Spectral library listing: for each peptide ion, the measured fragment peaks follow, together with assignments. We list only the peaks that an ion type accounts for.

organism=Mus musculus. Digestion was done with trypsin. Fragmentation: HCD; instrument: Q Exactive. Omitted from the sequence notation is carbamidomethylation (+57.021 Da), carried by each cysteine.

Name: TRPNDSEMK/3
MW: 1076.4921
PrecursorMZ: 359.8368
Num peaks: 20
102.055 35 Imm-E
104.053 15 Imm-M
112.087 16 Imm-R-NH3
129.102 96 y1-H2O
130.086 62 y1-NH3
147.113 96 y1
241.129 100 b2-NH3
258.156 56 b2
260.141 8 y2-H2O
278.153 57 y2
327.129 21 int. PND
389.183 38 y3-H2O
407.195 9 y3
410.676 10 y7++
469.250 20 b4
494.226 25 y4
567.250 14 b5-NH3
584.277 22 b5
609.256 14 y5
723.295 10 y6
Confidence: near certain